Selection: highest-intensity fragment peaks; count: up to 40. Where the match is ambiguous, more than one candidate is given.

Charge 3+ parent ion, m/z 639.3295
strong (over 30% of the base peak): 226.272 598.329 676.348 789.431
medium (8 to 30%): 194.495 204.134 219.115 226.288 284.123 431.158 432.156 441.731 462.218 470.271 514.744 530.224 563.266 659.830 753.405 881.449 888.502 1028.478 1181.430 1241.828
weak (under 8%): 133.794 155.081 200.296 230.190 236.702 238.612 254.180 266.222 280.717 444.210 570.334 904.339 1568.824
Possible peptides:
1) VRDVQPGEM(ox)VIITEEGK (prob. 99%)
Elemental formula: C81H138N22O29S
Theoretical neutral mass: 1914.9721 Da
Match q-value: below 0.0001
Protein match: amidophosphoribosyltransferase (CHLRE_05g234638v5, A0A2K3DSL4)
Taxon: Chlamydomonas reinhardtii
Stretches of unproven order: V1-V4, P6-E8, G16-K17
Fragment assignments:
155.081: int(PG)
204.134: y2
284.123: int(PGE)
431.158: int(PGEM(ox))
444.210: y4-H2O
462.218: y4
470.271: b4
514.744: b9 2+
530.224: int(PGEM(ox)V)
563.266: y5
570.334: a5
598.329: b5
659.830: y12 2+
676.348: y6
789.431: y7
881.449: b8
888.502: y8
1028.478: b9

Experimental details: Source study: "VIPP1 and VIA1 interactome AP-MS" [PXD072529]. The study covers Synechocystis sp. PCC 6803 and Chlamydomonas reinhardtii. Conditions of this sample: extract: co-immunoprecipitation eluate, in-gel trypsin digest. Digestion was done with trypsin. The technique used to fragment the peptides was HCD.